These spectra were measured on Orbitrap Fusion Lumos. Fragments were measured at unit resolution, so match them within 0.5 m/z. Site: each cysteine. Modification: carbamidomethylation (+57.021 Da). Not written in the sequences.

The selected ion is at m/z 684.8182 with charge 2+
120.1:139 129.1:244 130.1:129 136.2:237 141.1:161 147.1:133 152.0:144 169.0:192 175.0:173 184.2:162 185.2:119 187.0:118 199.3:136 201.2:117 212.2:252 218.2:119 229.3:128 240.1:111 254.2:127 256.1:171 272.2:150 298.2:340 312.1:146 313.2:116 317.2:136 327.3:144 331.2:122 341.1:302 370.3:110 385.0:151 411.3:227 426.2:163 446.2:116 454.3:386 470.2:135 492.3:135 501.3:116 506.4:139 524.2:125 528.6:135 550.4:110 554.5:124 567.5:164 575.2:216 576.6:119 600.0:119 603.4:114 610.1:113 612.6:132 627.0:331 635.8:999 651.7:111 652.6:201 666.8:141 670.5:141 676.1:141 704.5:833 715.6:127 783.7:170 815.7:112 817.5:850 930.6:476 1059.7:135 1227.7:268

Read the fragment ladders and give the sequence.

Precursor neutral mass is 1367.622 Da (m/z 684.8182, charge state 2+).

The y-ion series, read from the C-terminus, with a start of 19.018 (water plus a proton):
y1 147.1: +128.1 = K/Q
y2 218.2: +71.1 = A
y3 317.2: +99.0 = V
y4 446.2: +129.0 = E
y5 575.2: +129.0 = E
y6 704.5: +129.3 = E
y7 817.5: +113.0 = L/I
y8 930.6: +113.1 = L/I
y9 1059.7: +129.1 = E
Subtracting the last y ion from MH+: 308.9 = an open gap

Sequence with mass gaps: [308.9 Da]ELLEEEVA(K/Q). L is written for L/I.

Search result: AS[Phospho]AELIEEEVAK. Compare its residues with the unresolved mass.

308.9 = AS[Phospho]A (calculated 309.073)
Calculated mass 1367.622 Da; observed 1367.622 Da.

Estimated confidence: near certain
Ions assigned:
147.1  y1
218.2  y2
317.2  y3
446.2  y4
575.2  y5
704.5  y6
817.5  y7
930.6  y8
1059.7  y9
129.1  y1-H2O
201.2  y2-NH3
141.1  b2-H3PO4
212.2  b3-H3PO4
341.1  b4-H3PO4
454.3  b5-H3PO4
567.5  b6-H3PO4
411.3  a4
524.2  a5
635.8  prec-H3PO4 2+
676.1  prec-H2O 2+